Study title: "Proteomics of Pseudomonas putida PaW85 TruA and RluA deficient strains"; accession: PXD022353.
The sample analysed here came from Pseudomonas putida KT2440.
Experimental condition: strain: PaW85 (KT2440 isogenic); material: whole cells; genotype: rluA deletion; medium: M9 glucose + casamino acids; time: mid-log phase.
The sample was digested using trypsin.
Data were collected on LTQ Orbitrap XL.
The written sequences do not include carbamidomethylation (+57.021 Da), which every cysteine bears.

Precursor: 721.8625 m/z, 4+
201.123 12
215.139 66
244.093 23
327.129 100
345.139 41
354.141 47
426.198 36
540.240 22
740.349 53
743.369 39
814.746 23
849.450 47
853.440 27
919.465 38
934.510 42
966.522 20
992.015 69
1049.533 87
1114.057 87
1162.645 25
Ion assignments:
m/z 201.123: y2-NH3
m/z 215.139: internal TL
m/z 244.093: b3
m/z 327.129: b4-H2O
m/z 345.139: b4
m/z 426.198: b5-H2O
m/z 849.450: y16++
m/z 934.510: y18++
m/z 992.015: y19++
m/z 1049.533: y20++
m/z 1114.057: y21++
Candidate peptides:
* DAGTVTLEDN(deam)GIGMSREDVIAHLGTIAK (prob. 0.90)
Chemical formula: C121H202N34O45S
Theoretical neutral mass: 2883.4284 Da
Explained intensity: 67%
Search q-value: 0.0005
Species: Pseudomonas putida
Neutral mass: 2883.421 Da